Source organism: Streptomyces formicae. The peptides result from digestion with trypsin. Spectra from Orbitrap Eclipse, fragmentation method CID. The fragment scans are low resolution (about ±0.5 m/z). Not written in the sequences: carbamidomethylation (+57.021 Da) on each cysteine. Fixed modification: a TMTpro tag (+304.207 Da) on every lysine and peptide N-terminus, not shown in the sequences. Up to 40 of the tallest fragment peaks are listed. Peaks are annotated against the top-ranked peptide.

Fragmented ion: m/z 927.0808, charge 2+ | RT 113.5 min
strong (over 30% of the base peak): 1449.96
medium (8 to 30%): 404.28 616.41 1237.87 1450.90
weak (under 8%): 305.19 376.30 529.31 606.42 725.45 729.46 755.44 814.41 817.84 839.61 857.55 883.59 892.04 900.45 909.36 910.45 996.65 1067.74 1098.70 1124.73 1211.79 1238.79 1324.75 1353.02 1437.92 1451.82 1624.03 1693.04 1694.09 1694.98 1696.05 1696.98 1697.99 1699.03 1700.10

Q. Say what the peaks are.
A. y5 = 529.31, y8 +QLL = 883.59, y11 +GAL = 1124.73, y12 +L = 1237.87, y14 +PD = 1449.96, y14^2+ = 725.45, b1 +V = 404.28, b3 +PD = 616.41, b4 +L = 729.46, b6 +GA = 857.55, b8 +LQ = 1098.70, b9 +L = 1211.79, b10 +L = 1324.75, b11 +L = 1437.92, a1 = 376.30, y12 M+1 = 1238.79, y14 M+1 = 1450.90

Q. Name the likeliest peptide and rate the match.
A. VPDLGALQLLLAVAR
Certainty: 0.99

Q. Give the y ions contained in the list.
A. y5, y8, y11, y12 and y14.

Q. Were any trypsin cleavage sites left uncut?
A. Missed sites: 0.

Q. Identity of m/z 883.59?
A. For m/z 883.59, the assignment is y8: the last 8 residues (QLLLAVAR), charge 1+.

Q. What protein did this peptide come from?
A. Transcriptional regulator, LysR family (KY5_1415c, A0A291Q4K2), residues 28 to 42.